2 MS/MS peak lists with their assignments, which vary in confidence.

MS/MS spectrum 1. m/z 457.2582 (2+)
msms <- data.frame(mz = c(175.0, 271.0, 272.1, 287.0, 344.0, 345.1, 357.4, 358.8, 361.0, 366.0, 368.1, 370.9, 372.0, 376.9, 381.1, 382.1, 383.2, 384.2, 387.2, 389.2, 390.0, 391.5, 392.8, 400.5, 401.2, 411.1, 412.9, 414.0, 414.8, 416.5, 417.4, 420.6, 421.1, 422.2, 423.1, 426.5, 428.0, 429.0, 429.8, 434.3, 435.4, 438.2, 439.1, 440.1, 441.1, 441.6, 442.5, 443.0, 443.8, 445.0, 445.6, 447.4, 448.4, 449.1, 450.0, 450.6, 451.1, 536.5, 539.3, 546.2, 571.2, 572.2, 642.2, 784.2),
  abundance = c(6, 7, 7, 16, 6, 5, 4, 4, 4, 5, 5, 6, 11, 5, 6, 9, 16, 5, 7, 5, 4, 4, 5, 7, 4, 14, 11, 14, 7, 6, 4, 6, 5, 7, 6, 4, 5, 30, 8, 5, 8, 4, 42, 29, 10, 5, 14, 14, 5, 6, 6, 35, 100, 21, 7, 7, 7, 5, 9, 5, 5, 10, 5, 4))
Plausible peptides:
1. EALSAVAPR 0.70
Neutral mass: 912.502 Da
What each peak is: y(1) = 175.0; y(4) = 442.5; b(4) = 401.2; b(6) = 571.2; b(7) = 642.2; b(4)-H2O = 383.2; precursor-H2O²⁺ = 448.4; precursor-NH3²⁺ = 449.1; b(4)-H2O iso1 = 384.2

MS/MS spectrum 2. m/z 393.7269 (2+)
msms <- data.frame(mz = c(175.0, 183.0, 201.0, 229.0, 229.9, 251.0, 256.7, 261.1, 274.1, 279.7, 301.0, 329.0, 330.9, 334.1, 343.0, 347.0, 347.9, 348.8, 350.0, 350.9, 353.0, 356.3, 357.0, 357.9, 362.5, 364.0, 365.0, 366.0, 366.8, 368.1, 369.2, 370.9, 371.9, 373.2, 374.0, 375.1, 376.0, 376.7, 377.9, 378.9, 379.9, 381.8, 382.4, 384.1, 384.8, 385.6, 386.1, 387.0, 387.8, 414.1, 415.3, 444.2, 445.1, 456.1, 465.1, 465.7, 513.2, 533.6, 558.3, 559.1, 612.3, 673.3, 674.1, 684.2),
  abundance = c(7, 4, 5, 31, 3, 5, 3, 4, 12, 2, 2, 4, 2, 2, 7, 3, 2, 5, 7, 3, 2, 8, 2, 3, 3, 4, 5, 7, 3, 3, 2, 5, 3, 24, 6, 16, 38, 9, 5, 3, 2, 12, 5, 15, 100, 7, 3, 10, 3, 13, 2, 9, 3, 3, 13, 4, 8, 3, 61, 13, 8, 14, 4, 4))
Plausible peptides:
1. LASPSGVR 0.60
Neutral mass: 785.439 Da
What each peak is: y(1) = 175.0; y(2) = 274.1; y(7) = 673.3; b(5) = 456.1; b(6) = 513.2; b(7) = 612.3; precursor-H2O²⁺ = 384.8; y(7) iso1 = 674.1

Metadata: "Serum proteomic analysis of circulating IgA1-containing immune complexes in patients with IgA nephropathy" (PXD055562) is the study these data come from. Sample from Homo sapiens. The study asks which serum proteins travel with IgA1 in circulating immune complexes in IgA nephropathy. Serum IgA1 from patients and healthy controls was purified and separated by size exclusion chromatography into three molecular forms: immune complexes, polymeric IgA1 and monomeric IgA1. Each form was proteolytically digested and its proteome profiled by LC-MS. The protein sample was treated with trypsin for digestion. The experiment used LTQ Orbitrap Velos as its mass spectrometer. Fragment masses are of low resolution, good to about 0.5 m/z.